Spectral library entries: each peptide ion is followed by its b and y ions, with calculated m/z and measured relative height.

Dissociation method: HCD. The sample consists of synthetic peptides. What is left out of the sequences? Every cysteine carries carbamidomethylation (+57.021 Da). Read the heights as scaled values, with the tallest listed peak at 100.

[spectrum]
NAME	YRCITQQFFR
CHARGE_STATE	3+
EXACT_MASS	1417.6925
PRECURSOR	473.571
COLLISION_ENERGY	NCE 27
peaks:
m/z 175.119 intensiteit 18.0 (y1)
m/z 240.605 intensiteit 3.0 (b3 2+)
m/z 299.161 intensiteit 3.0 (y4 2+)
m/z 320.172 intensiteit 6.0 (b2)
m/z 322.187 intensiteit 31.0 (y2)
m/z 347.671 intensiteit 39.0 (b5 2+)
m/z 363.190 intensiteit 3.0 (y5 2+)
m/z 411.700 intensiteit 9.0 (b6 2+)
m/z 469.256 intensiteit 85.0 (y3)
m/z 470.256 intensiteit 14.0 (y7 2+)
m/z 475.729 intensiteit 3.0 (b7 2+)
m/z 480.202 intensiteit 29.0 (b3)
m/z 593.286 intensiteit 50.0 (b4)
m/z 597.314 intensiteit 100.0 (y4)
m/z 694.334 intensiteit 31.0 (b5)
m/z 725.373 intensiteit 41.0 (y5)
m/z 822.393 intensiteit 21.0 (b6)
m/z 826.421 intensiteit 10.0 (y6)
m/z 950.451 intensiteit 3.0 (b7)

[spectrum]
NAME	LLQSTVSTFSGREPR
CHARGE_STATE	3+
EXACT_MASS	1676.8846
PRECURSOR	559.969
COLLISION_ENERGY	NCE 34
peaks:
m/z 175.119 intensiteit 8.0 (y1)
m/z 227.175 intensiteit 12.0 (b2)
m/z 272.172 intensiteit 63.0 (y2)
m/z 351.188 intensiteit 1.0 (y6 2+)
m/z 355.234 intensiteit 3.0 (b3)
m/z 401.214 intensiteit 2.0 (y3)
m/z 424.722 intensiteit 2.0 (y7 2+)
m/z 475.246 intensiteit 4.0 (y8 2+)
m/z 518.762 intensiteit 29.0 (y9 2+)
m/z 568.296 intensiteit 17.0 (y10 2+)
m/z 618.820 intensiteit 23.0 (y11 2+)
m/z 662.336 intensiteit 86.0 (y12 2+)
m/z 701.369 intensiteit 2.0 (y6)
m/z 726.365 intensiteit 100.0 (y13 2+)
m/z 782.908 intensiteit 21.0 (y14 2+)
m/z 848.437 intensiteit 2.0 (y7)
m/z 949.485 intensiteit 2.0 (y8)
m/z 1036.517 intensiteit 3.0 (y9)

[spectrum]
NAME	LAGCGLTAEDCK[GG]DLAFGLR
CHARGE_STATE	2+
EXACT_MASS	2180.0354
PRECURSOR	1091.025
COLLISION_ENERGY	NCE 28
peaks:
m/z 175.119 intensiteit 19.0 (y1)
m/z 185.128 intensiteit 4.0 (b2)
m/z 242.150 intensiteit 4.0 (b3)
m/z 288.203 intensiteit 6.0 (y2)
m/z 345.224 intensiteit 41.0 (y3)
m/z 402.181 intensiteit 11.0 (b4)
m/z 459.202 intensiteit 31.0 (b5)
m/z 492.293 intensiteit 45.0 (y4)
m/z 563.330 intensiteit 43.0 (y5)
m/z 572.286 intensiteit 22.0 (b6)
m/z 673.334 intensiteit 15.0 (b7)
m/z 676.414 intensiteit 39.0 (y6)
m/z 719.343 intensiteit 3.0 (y11 2+)
m/z 744.371 intensiteit 12.0 (b8)
m/z 791.441 intensiteit 32.0 (y7)
m/z 805.386 intensiteit 13.0 (y13 2+)
m/z 861.928 intensiteit 9.0 (y14 2+)
m/z 873.413 intensiteit 9.0 (b9)
m/z 890.438 intensiteit 23.0 (y15 2+)
m/z 970.454 intensiteit 24.0 (y16 2+)
m/z 988.440 intensiteit 16.0 (b10)
m/z 998.964 intensiteit 100.0 (y17 2+)
m/z 1033.579 intensiteit 16.0 (y8)
m/z 1034.483 intensiteit 50.0 (y18 2+)
m/z 1193.609 intensiteit 42.0 (y9)
m/z 1308.636 intensiteit 65.0 (y10)
m/z 1390.609 intensiteit 5.0 (b12)
m/z 1437.679 intensiteit 67.0 (y11)
m/z 1505.636 intensiteit 10.0 (b13)
m/z 1508.716 intensiteit 81.0 (y12)
m/z 1609.764 intensiteit 83.0 (y13)
m/z 1618.720 intensiteit 8.0 (b14)
m/z 1689.757 intensiteit 7.0 (b15)
m/z 1722.848 intensiteit 10.0 (y14)
m/z 1779.869 intensiteit 15.0 (y15)
m/z 1836.825 intensiteit 4.0 (b16)

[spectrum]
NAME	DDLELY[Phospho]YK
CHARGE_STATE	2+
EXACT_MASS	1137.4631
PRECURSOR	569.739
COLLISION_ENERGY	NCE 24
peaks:
m/z 147.113 intensiteit 7.0 (y1)
m/z 231.061 intensiteit 36.0 (b2)
m/z 310.176 intensiteit 14.0 (y2)
m/z 344.145 intensiteit 30.0 (b3)
m/z 454.712 intensiteit 34.0 (y6 2+)
m/z 473.188 intensiteit 23.0 (b4)
m/z 553.206 intensiteit 41.0 (y3)
m/z 586.272 intensiteit 3.0 (b5)
m/z 666.290 intensiteit 100.0 (y4)
m/z 795.332 intensiteit 65.0 (y5)
m/z 908.417 intensiteit 37.0 (y6)
m/z 1023.443 intensiteit 2.0 (y7)

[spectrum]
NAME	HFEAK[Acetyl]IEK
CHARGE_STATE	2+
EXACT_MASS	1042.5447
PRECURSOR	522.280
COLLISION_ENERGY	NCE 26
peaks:
m/z 147.113 intensiteit 52.0 (y1)
m/z 276.155 intensiteit 25.0 (y2)
m/z 285.135 intensiteit 91.0 (b2)
m/z 328.164 intensiteit 18.0 (b5 2+)
m/z 384.706 intensiteit 4.0 (b6 2+)
m/z 389.239 intensiteit 11.0 (y3)
m/z 414.177 intensiteit 11.0 (b3)
m/z 453.750 intensiteit 5.0 (y7 2+)
m/z 485.214 intensiteit 7.0 (b4)
m/z 559.345 intensiteit 6.0 (y4)
m/z 630.382 intensiteit 20.0 (y5)
m/z 655.320 intensiteit 39.0 (b5)
m/z 759.425 intensiteit 96.0 (y6)
m/z 768.404 intensiteit 32.0 (b6)
m/z 897.446 intensiteit 29.0 (b7)
m/z 906.493 intensiteit 100.0 (y7)

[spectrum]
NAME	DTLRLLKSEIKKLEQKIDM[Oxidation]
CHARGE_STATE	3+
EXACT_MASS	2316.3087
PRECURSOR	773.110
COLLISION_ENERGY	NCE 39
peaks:
m/z 166.053 intensiteit 77.0 (y1)
m/z 217.082 intensiteit 82.0 (b2)
m/z 281.080 intensiteit 100.0 (y2)
m/z 330.166 intensiteit 17.0 (b3)
m/z 394.164 intensiteit 13.0 (y3)
m/z 420.769 intensiteit 4.0 (b7 2+)
m/z 464.285 intensiteit 24.0 (b8 2+)
m/z 486.267 intensiteit 38.0 (b4)
m/z 510.773 intensiteit 10.0 (y8 2+)
m/z 522.259 intensiteit 27.0 (y4)
m/z 528.806 intensiteit 34.0 (b9 2+)
m/z 574.821 intensiteit 9.0 (y9 2+)
m/z 585.348 intensiteit 11.0 (b10 2+)
m/z 599.351 intensiteit 34.0 (b5)
m/z 649.396 intensiteit 51.0 (b11 2+)
m/z 650.318 intensiteit 14.0 (y5)
m/z 712.435 intensiteit 80.0 (b6)
m/z 713.443 intensiteit 61.0 (b12 2+)
m/z 769.985 intensiteit 32.0 (b13 2+)
m/z 779.360 intensiteit 15.0 (y6)
m/z 834.506 intensiteit 31.0 (b14 2+)
m/z 840.530 intensiteit 63.0 (b7)
m/z 892.444 intensiteit 19.0 (y7)
m/z 898.536 intensiteit 29.0 (b15 2+)
m/z 927.562 intensiteit 10.0 (b8)
m/z 962.583 intensiteit 22.0 (b16 2+)
m/z 1019.125 intensiteit 10.0 (b17 2+)
m/z 1020.539 intensiteit 23.0 (y8)
m/z 1056.605 intensiteit 86.0 (b9)
m/z 1148.634 intensiteit 5.0 (y9)
m/z 1169.689 intensiteit 25.0 (b10)
m/z 1297.784 intensiteit 16.0 (b11)
m/z 1425.879 intensiteit 5.0 (b12)

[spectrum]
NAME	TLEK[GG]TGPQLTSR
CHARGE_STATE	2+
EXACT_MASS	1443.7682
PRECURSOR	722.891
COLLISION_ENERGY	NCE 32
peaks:
m/z 175.119 intensiteit 3.0 (y1)
m/z 215.139 intensiteit 100.0 (b2)
m/z 262.151 intensiteit 6.0 (y2)
m/z 344.182 intensiteit 6.0 (b3)
m/z 363.199 intensiteit 13.0 (y3)
m/z 430.235 intensiteit 5.0 (y8 2+)
m/z 476.283 intensiteit 7.0 (y4)
m/z 551.304 intensiteit 6.0 (y9 2+)
m/z 586.320 intensiteit 5.0 (b4)
m/z 615.826 intensiteit 3.0 (y10 2+)
m/z 687.367 intensiteit 3.0 (b5)
m/z 701.394 intensiteit 19.0 (y6)
m/z 758.416 intensiteit 47.0 (y7)
m/z 841.441 intensiteit 3.0 (b7)
m/z 859.463 intensiteit 58.0 (y8)
m/z 1101.601 intensiteit 15.0 (y9)
m/z 1230.644 intensiteit 13.0 (y10)

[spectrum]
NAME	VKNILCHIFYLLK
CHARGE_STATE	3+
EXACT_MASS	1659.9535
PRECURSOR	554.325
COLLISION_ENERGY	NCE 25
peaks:
m/z 147.113 intensiteit 11.0 (y1)
m/z 228.171 intensiteit 13.0 (b2)
m/z 260.197 intensiteit 4.0 (y2)
m/z 342.214 intensiteit 4.0 (b3)
m/z 373.281 intensiteit 2.0 (y3)
m/z 433.239 intensiteit 7.0 (b7 2+)
m/z 455.298 intensiteit 2.0 (b4)
m/z 467.281 intensiteit 4.0 (y7 2+)
m/z 489.781 intensiteit 8.0 (b8 2+)
m/z 536.344 intensiteit 2.0 (y4)
m/z 547.297 intensiteit 6.0 (y8 2+)
m/z 563.315 intensiteit 2.0 (b9 2+)
m/z 603.839 intensiteit 12.0 (y9 2+)
m/z 644.847 intensiteit 4.0 (b10 2+)
m/z 660.381 intensiteit 11.0 (y10 2+)
m/z 683.413 intensiteit 13.0 (y5)
m/z 701.389 intensiteit 11.0 (b11 2+)
m/z 717.402 intensiteit 100.0 (y11 2+)
m/z 728.412 intensiteit 3.0 (b6)
m/z 757.931 intensiteit 5.0 (b12 2+)
m/z 781.450 intensiteit 18.0 (y12 2+)
m/z 796.497 intensiteit 9.0 (y6)
m/z 865.471 intensiteit 3.0 (b7)
m/z 933.556 intensiteit 5.0 (y7)
m/z 1093.586 intensiteit 6.0 (y8)
m/z 1206.670 intensiteit 3.0 (y9)

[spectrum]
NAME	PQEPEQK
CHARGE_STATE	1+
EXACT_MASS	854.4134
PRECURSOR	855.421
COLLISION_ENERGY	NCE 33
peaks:
m/z 226.119 intensiteit 18.0 (b2)
m/z 275.171 intensiteit 16.0 (y2)
m/z 355.161 intensiteit 55.0 (b3)
m/z 404.214 intensiteit 4.0 (y3)
m/z 452.214 intensiteit 4.0 (b4)
m/z 501.267 intensiteit 100.0 (y4)
m/z 581.257 intensiteit 11.0 (b5)
m/z 630.309 intensiteit 13.0 (y5)
m/z 709.315 intensiteit 11.0 (b6)
m/z 758.368 intensiteit 2.0 (y6)

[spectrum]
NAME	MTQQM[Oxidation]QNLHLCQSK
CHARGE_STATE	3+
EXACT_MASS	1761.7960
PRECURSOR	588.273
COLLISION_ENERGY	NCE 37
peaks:
m/z 147.113 intensiteit 54.0 (y1)
m/z 233.095 intensiteit 29.0 (b2)
m/z 234.145 intensiteit 40.0 (y2)
m/z 362.203 intensiteit 11.0 (y3)
m/z 386.692 intensiteit 12.0 (y6 2+)
m/z 443.234 intensiteit 9.0 (y7 2+)
m/z 500.256 intensiteit 10.0 (y8 2+)
m/z 522.234 intensiteit 100.0 (y4)
m/z 564.285 intensiteit 9.0 (y9 2+)
m/z 635.318 intensiteit 80.0 (y5)
m/z 637.803 intensiteit 21.0 (y10 2+)
m/z 772.377 intensiteit 88.0 (y6)
m/z 885.461 intensiteit 32.0 (y7)
m/z 999.504 intensiteit 33.0 (y8)